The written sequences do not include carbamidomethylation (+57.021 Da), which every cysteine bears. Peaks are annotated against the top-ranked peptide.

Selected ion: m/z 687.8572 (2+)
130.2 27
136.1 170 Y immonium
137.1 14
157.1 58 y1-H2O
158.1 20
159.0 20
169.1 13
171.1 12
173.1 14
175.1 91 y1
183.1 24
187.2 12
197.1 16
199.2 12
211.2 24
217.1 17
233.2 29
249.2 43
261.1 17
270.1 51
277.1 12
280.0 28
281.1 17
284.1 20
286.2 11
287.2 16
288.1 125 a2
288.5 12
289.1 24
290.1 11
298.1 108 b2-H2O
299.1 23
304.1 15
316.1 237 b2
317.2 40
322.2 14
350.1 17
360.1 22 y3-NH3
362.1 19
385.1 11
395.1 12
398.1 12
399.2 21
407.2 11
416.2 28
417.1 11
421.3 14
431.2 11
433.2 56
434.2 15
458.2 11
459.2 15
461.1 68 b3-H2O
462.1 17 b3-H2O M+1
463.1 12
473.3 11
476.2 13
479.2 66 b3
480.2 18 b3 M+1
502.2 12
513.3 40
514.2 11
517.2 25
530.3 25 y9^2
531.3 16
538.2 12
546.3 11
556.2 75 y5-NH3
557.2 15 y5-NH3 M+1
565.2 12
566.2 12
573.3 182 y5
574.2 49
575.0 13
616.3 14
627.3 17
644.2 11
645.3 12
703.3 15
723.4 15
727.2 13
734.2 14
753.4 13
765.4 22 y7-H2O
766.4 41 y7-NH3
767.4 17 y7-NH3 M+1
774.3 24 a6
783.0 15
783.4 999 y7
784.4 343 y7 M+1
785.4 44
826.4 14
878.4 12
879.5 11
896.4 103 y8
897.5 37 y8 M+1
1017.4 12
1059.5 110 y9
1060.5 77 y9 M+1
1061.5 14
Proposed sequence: EWYIPIPVSDR
Confidence: high
Formula: C65H95N15O18; Monoisotopic mass: 1373.6980 Da; Matched intensity: 69%; Protein match: Rho termination factor-like (Tery_0018, Q11AD2); Protein positions: 162-172; Species: Trichodesmium erythraeum; Precursor neutral mass: 1373.700 Da; Order taken from the database: E1-W2, P5-I6, P7-D10

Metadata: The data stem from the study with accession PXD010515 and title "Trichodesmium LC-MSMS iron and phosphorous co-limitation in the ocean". The sample comes from Trichodesmium erythraeum IMS101. Conditions of this sample: strain: IMS101. Enzymatic digestion was performed using trypsin. The instrument in this experiment was Orbitrap Fusion. The fragment scans are low resolution (about ±0.5 m/z).